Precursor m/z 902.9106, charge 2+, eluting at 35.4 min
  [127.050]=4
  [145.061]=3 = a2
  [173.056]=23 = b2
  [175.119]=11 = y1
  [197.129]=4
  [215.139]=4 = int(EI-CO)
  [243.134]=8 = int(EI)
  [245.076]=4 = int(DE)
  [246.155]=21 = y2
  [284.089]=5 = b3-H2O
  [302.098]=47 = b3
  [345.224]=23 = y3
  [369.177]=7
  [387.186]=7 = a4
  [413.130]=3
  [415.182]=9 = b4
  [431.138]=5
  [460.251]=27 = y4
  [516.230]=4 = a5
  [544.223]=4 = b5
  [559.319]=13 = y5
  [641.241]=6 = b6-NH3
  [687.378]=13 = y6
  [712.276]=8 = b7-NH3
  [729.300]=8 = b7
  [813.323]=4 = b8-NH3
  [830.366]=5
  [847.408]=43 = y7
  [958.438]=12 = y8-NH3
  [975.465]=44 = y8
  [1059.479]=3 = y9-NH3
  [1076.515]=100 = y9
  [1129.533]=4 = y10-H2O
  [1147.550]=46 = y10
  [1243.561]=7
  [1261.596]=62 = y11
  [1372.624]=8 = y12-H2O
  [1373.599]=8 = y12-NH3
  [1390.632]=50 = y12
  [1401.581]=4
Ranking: {"GDEIENATQC[+57.0215]QVDVAR": 0.99}
PTMs: carbamidomethylation on C10; Chemical formula: C71H117N23O30S; Share of listed intensity explained: 94%; Cleavages seen: 14 of 15; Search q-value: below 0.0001; Protein match: Lethal giant larvae (Lgl)-like C-terminal domain-containing protein (SMACR_08603, A0A8S8ZWF4)

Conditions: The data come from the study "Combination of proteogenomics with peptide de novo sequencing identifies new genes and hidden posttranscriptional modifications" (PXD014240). The biological source of the sample is Sordaria macrospora. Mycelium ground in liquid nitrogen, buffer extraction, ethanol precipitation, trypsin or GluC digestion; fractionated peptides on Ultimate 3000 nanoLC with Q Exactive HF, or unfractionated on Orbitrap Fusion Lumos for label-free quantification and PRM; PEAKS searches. Sample conditions: strain: R19027 (wild type); genotype: wild type; genome: PRJNA391581; material: mycelium; time: 7 days; medium: BMM liquid medium; method: trypsin digestion, pH 8. Peptides were generated by digestion with trypsin.